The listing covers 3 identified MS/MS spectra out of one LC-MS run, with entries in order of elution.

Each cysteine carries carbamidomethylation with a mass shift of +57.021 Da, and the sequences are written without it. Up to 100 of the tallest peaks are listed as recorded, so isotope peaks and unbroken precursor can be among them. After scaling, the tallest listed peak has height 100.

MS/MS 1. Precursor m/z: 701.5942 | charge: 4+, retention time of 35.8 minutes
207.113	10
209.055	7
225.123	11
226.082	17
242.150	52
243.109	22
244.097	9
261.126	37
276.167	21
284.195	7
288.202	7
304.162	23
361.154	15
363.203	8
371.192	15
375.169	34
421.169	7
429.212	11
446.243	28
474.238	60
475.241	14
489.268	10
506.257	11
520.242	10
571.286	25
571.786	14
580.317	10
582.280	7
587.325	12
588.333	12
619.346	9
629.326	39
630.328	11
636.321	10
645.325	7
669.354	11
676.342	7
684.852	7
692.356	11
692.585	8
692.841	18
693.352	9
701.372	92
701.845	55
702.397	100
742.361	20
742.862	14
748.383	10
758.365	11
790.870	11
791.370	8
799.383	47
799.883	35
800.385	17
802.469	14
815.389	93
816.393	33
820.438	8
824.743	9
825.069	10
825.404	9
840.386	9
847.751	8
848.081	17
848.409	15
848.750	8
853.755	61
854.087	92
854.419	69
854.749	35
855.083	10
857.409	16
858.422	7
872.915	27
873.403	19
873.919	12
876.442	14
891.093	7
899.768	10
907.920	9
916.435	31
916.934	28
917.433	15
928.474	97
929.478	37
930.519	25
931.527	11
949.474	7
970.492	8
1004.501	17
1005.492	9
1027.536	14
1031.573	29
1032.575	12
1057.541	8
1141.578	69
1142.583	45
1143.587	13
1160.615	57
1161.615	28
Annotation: 276.167: y2 | 506.257: y4 | 619.346: y5 | 748.383: y6 | 876.442: y7 | 1004.501: y8 | 571.286: y9 2+ | 684.852: y11 2+ | 742.361: y12 2+ | 799.383: y13 2+ | 872.915: y14 2+ | 582.280: y14 3+ | 916.435: y15 2+ | 824.743: y20 3+ | 853.755: y21 3+ | 243.109: b2 | 857.409: b7 | 429.212: b7 2+ | 970.492: b8 | 1057.541: b9 | 676.342: y11-NH3 2+ | 790.870: y13-NH3 2+ | 907.920: y15-NH3 2+ | 226.082: b2-NH3 | 840.386: b7-NH3 | 371.192: internal QEL | 571.786: y9 2+ isotope | 742.862: y12 2+ isotope | 791.370: y13-NH3 2+ isotope | 799.883: y13 2+ isotope | 800.385: y13 2+ 2nd isotope | 854.087: y21 3+ isotope | 854.419: y21 3+ 2nd isotope | 854.749: y21 3+ 3rd isotope | 916.934: y15 2+ isotope | 917.433: y15 2+ 2nd isotope
Candidates, best first:
#1 NQSLREELSFNDQVHQQELTETR selected as M+2 | very strong

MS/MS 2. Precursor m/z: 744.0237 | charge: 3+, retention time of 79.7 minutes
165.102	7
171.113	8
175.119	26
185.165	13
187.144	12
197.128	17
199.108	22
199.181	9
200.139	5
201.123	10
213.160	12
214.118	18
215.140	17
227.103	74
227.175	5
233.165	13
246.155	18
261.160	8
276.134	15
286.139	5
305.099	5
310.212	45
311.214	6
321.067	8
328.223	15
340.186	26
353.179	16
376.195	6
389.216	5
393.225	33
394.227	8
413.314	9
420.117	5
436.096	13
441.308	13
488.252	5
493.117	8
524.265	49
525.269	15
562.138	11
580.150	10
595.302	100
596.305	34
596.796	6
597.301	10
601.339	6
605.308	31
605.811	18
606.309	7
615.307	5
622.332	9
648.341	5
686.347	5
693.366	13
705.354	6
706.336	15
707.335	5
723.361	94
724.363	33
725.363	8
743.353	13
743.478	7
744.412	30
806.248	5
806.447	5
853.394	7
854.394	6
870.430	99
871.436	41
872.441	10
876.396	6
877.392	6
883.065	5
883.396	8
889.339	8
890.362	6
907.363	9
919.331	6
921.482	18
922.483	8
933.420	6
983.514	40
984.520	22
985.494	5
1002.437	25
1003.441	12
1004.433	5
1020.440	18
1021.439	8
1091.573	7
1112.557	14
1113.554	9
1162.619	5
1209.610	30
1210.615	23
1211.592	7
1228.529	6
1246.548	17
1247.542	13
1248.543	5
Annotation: 175.119: y1 | 246.155: y2 | 393.225: y3 | 524.265: y4 | 595.302: y5 | 723.361: y6 | 870.430: y7 | 983.514: y8 | 1112.557: y9 | 1209.610: y10 | 605.308: y10 2+ | 215.140: b2 | 328.223: b3 | 441.308: b4 | 601.339: b5 | 876.396: b7 | 933.420: b8 | 1246.548: b11 | 376.195: y3-NH3 | 706.336: y6-NH3 | 596.796: y10-NH3 2+ | 197.128: b2-H2O | 310.212: b3-H2O | 1002.437: b9-H2O | 1228.529: b11-H2O | 187.144: a2 | 413.314: a4 | 199.108: internal PE-CO | 199.181: internal LI-CO | 227.103: internal PE | 227.175: internal LI | 233.165: internal LF-CO | 261.160: internal LF | 276.134: internal FQ | 321.067: internal CC | 340.186: internal PEL | 389.216: internal LFQ | 420.117: internal CDGS | 436.096: internal CCD | 488.252: internal TLIC | 493.117: internal CCDG | 686.347: internal PELFQA | 311.214: b3-H2O isotope | 394.227: y3 isotope | 525.269: y4 isotope | 596.305: y5 isotope | 597.301: y10-NH3 2+ isotope | 605.811: y10 2+ isotope | 606.309: y10 2+ 2nd isotope | 707.335: y6-NH3 isotope | 724.363: y6 isotope | 725.363: y6 2nd isotope | 871.436: y7 isotope | 872.441: y7 2nd isotope | 877.392: b7 isotope | 984.520: y8 isotope | 1003.441: b9-H2O isotope | 1113.554: y9 isotope | 1210.615: y10 isotope | 1247.542: b11 isotope | 1248.543: b11 2nd isotope
Candidates, best first:
#1 ITLICCDGSPELFQAMFAR selected as M+1 | very strong

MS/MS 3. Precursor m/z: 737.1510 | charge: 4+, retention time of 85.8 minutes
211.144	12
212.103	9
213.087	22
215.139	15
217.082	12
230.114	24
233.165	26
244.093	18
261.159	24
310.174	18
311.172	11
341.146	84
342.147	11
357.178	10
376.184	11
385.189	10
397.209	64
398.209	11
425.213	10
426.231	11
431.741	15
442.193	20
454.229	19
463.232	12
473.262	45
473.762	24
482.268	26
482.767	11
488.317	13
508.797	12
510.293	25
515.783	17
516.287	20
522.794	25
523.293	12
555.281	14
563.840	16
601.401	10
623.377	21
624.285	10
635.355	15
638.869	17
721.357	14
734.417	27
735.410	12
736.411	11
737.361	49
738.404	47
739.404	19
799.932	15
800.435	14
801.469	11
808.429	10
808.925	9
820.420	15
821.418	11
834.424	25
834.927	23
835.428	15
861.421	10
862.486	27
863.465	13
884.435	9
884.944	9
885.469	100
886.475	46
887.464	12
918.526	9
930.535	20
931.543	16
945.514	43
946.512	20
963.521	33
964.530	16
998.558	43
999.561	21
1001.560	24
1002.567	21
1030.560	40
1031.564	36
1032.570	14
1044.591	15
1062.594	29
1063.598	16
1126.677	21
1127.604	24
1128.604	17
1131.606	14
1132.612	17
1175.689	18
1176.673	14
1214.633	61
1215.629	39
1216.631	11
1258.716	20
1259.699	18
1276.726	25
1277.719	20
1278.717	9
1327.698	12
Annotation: 310.174: y2 | 397.209: y3 | 510.293: y4 | 623.377: y5 | 885.469: y7 | 998.558: y8 | 1127.604: y9 | 1214.633: y10 | 1327.698: y11 | 834.424: y14 2+ | 425.213: b4 | 635.355: b6 | 734.417: b7 | 862.486: b8 | 431.741: b8 2+ | 963.521: b9 | 482.268: b9 2+ | 1062.594: b10 | 1175.689: b11 | 1276.726: b12 | 638.869: b12 2+ | 945.514: b9-H2O | 473.262: b9-H2O 2+ | 1044.591: b10-H2O | 522.794: b10-H2O 2+ | 1258.716: b12-H2O | 1259.699: b12-NH3 | 799.932: b15-H2O 2+ | 211.144: internal PI | 212.103: internal QT-H2O | 213.087: internal PD | 215.139: internal LT | 217.082: internal SE | 230.114: internal QT | 233.165: internal IF-CO | 244.093: internal DQ | 261.159: internal IF | 341.146: internal PDQ | 357.178: internal DQI | 376.184: internal IFD | 442.193: internal TPDQ | 454.229: internal PDQI | 342.147: internal PDQ isotope | 398.209: y3 isotope | 473.762: b9-H2O 2+ isotope | 482.767: b9 2+ isotope | 523.293: b10-H2O 2+ isotope | 800.435: b15-H2O 2+ isotope | 834.927: y14 2+ isotope | 835.428: y14 2+ 2nd isotope | 886.475: y7 isotope | 946.512: b9-H2O isotope | 964.530: b9 isotope | 999.561: y8 isotope | 1063.598: b10 isotope | 1128.604: y9 isotope | 1215.629: y10 isotope | 1216.631: y10 2nd isotope | 1277.719: b12 isotope | 1278.717: b12 2nd isotope
Candidates, best first:
#1 LSSHPIVQTVLTPDQISEIFDLISYK selected as M+2 | very strong

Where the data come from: Source species: Psylliodes chrysocephalus. Experimental condition: material: whole body, adult females (pool of 4). Proteins were digested with trypsin. Precursors were fragmented using HCD; instrument: Q Exactive.